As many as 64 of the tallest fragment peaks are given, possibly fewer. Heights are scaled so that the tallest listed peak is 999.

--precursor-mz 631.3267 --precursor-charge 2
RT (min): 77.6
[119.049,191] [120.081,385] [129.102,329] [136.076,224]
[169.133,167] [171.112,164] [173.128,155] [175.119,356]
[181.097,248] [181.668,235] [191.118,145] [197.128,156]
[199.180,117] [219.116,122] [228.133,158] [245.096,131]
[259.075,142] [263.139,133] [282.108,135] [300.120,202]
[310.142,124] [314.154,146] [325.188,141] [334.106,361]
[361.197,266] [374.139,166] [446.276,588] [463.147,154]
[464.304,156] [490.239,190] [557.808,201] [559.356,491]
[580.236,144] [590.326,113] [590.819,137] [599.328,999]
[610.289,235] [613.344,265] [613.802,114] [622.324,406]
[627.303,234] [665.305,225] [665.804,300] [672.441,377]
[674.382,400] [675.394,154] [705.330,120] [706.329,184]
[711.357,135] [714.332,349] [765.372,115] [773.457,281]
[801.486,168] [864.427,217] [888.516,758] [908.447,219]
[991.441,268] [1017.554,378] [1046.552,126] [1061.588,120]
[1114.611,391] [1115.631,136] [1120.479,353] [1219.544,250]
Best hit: M[+15.9949]PESELISLAR
Certainty: 99%
Molecular formula: C53H92N14O19S
Monoisotopic mass: 1260.6384 Da
Mass error: +0.4 ppm
Intensity explained: 37%
Backbone bonds with an ion: 8 of 10
From protein: Replicative DNA helicase DnaB (dnaB, P9WMR3)
Taxon: Mycobacterium tuberculosis
Stretches of unproven order: S8-A10
Peak annotations:
[119.049,191](unknown) [120.081,385](unknown) [129.102,329](unknown) [136.076,224](unknown)
[169.133,167](unknown) [171.112,164](unknown) [173.128,155](unknown) [175.119,356](y1)
[181.097,248](b2-64) [181.668,235](unknown) [191.118,145](unknown) [197.128,156](unknown)
[199.180,117](unknown) [219.116,122](unknown) [228.133,158](unknown) [245.096,131](b2)
[259.075,142](unknown) [263.139,133](unknown) [282.108,135](unknown) [300.120,202](unknown)
[310.142,124](b3-64) [314.154,146](unknown) [325.188,141](unknown) [334.106,361](unknown)
[361.197,266](unknown) [374.139,166](b3) [446.276,588](y4) [463.147,154](unknown)
[464.304,156](unknown) [490.239,190](unknown) [557.808,201](y10(2+)) [559.356,491](y5)
[580.236,144](unknown) [590.326,113](unknown) [590.819,137](unknown) [599.328,999](precursor-64(2+))
[610.289,235](unknown) [613.344,265](unknown) [613.802,114](unknown) [622.324,406](precursor-18(2+))
[627.303,234](unknown) [665.305,225](unknown) [665.804,300](unknown) [672.441,377](y6)
[674.382,400](unknown) [675.394,154](unknown) [705.330,120](unknown) [706.329,184](unknown)
[711.357,135](unknown) [714.332,349](unknown) [765.372,115](unknown) [773.457,281](unknown)
[801.486,168](y7) [864.427,217](unknown) [888.516,758](y8) [908.447,219](unknown)
[991.441,268](unknown) [1017.554,378](y9) [1046.552,126](unknown) [1061.588,120](unknown)
[1114.611,391](y10) [1115.631,136](unknown) [1120.479,353](unknown) [1219.544,250](unknown)

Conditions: Sample organism: Mycobacterium tuberculosis H37Rv. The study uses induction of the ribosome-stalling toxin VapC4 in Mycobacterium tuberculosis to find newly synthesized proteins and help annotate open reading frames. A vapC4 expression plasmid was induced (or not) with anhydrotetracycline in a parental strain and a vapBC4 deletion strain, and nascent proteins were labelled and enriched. Cleavage enzyme: trypsin. Data acquired on Orbitrap Eclipse.